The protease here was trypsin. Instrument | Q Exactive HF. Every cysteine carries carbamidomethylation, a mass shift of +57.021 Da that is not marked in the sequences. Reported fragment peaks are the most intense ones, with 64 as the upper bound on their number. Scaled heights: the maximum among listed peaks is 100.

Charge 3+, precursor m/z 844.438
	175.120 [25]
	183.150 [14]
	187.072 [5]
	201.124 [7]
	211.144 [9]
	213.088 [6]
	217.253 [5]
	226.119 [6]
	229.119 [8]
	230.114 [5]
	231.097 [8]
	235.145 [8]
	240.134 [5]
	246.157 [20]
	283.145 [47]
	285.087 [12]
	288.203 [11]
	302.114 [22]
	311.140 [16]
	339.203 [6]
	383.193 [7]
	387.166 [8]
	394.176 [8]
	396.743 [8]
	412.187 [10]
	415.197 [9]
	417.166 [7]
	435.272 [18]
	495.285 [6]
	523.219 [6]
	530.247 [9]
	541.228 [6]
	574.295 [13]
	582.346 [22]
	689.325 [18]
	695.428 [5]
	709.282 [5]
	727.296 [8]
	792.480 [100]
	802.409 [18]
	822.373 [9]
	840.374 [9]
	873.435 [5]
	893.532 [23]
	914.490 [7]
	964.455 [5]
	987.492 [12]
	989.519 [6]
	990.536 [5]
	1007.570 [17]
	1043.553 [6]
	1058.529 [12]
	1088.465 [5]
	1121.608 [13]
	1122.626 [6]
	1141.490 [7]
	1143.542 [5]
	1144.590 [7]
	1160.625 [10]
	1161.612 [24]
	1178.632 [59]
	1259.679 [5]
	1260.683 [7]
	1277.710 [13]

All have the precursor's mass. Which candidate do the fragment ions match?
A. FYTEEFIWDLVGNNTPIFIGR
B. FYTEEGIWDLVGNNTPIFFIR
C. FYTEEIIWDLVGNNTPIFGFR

Option B.

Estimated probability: 0.99
Explained peaks:
mz,ion
175.120,y1
288.203,y2
435.272,y3
582.346,y4
695.428,y5
792.480,y6
396.743,y6^2
893.532,y7
1007.570,y8
1121.608,y9
1178.632,y10
1277.710,y11
311.140,b2
412.187,b3
541.228,b4
727.296,b6
840.374,b7
1141.490,b9
990.536,y8-17
495.285,y8-18^2
1160.625,y10-18
1161.612,y10-17
1259.679,y11-18
1260.683,y11-17
394.176,b3-18
523.219,b4-18
709.282,b6-18
822.373,b7-18
283.145,a2
183.150,internal PI-28
187.072,internal EG
201.124,internal DL-28
211.144,internal PI
213.088,internal TE-18
229.119,internal DL
231.097,internal TE
302.114,internal WD
387.166,internal GNNT
415.197,internal IWD
417.166,internal TEEG